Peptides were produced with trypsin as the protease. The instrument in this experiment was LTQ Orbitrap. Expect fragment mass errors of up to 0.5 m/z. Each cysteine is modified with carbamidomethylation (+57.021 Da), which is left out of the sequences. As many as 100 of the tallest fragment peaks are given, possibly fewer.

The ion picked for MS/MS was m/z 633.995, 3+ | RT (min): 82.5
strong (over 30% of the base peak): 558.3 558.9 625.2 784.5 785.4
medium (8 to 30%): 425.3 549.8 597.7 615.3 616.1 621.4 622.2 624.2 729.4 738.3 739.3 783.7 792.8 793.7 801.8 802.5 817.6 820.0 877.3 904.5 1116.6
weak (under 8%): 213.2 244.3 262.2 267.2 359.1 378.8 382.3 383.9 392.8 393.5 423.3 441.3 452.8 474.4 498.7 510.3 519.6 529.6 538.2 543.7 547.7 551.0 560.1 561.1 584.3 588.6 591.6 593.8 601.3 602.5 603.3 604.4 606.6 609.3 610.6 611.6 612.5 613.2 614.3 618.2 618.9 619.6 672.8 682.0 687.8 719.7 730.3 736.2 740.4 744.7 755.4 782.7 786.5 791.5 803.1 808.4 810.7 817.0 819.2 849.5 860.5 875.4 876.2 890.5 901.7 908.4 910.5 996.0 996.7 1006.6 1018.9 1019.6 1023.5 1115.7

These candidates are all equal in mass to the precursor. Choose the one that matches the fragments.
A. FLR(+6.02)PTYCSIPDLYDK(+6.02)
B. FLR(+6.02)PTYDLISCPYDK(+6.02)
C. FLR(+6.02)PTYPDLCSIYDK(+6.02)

The answer is FLR(+6.02)PTYPDLCSIYDK(+6.02), option C. The b and y ion matches total 11 for A, 12 for B and 18 for C.

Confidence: 99%
What each peak is: b3 at 423.3 | y9²⁺ at 558.9 | b5 at 621.4 | b6 at 784.5 | b6 M+1 at 785.4 | y6 at 791.5 | y14²⁺ at 877.3 | y7 at 904.5 | b8 at 996.7 | y8 at 1019.6 | y9 at 1116.6